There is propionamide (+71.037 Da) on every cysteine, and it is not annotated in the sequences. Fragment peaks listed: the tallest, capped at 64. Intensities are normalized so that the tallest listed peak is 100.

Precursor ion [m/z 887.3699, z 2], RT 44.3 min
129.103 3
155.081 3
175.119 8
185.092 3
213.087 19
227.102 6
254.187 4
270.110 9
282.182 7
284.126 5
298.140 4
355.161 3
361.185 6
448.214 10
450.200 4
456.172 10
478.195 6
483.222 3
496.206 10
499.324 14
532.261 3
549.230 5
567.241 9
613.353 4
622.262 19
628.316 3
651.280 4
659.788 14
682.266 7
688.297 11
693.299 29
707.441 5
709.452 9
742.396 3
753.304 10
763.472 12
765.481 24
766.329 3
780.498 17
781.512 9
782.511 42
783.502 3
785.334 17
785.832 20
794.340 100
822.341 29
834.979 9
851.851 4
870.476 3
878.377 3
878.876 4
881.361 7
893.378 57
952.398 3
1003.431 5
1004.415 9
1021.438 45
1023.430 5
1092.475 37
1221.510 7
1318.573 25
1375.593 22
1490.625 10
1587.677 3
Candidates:
  ADPDGPEAQAEACSGER | firm, 99%
Mods: only the fixed ones | Calculated monoisotopic mass: 1772.7272 Da | Error: -1.1 ppm
Interpreted peaks: int. GP = 155.081, y1 = 175.119, int. DP-CO = 185.092, int. DP = 213.087, int. PE = 227.102, int. PDG = 270.110, b3 = 284.126, int. PEA = 298.140, int. GPEA = 355.161, y3 = 361.185, y4 = 448.214, b5 = 456.172, int. PDGPE = 496.206, int. PDGPEA = 567.241, y5 = 622.262, y12-NH3 2+ = 651.280, y12 2+ = 659.788, b7 = 682.266, y13 2+ = 688.297, y6 = 693.299, b8 = 753.304, y15-H2O 2+ = 785.334, y15-NH3 2+ = 785.832, y15 2+ = 794.340, y7 = 822.341, y16 2+ = 851.851, precursor-H2O 2+ = 878.377, precursor-H2O 2+ iso1 = 878.876, b9 = 881.361, y8 = 893.378, b10 = 952.398, y9-H2O = 1003.431, y9-NH3 = 1004.415, y9 = 1021.438, y10 = 1092.475, y11 = 1221.510, y12 = 1318.573, y13 = 1375.593, y14 = 1490.625, y15 = 1587.677

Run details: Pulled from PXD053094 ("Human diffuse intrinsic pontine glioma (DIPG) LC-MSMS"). Species of origin: Homo sapiens. Experimental condition: material: anti-Flag immunoprecipitate from whole-cell lysate; extract: Flag affinity pull-down, SDS-PAGE gel bands. Digestion was done with trypsin. Fragmentation by HCD; spectra measured on Q Exactive HF.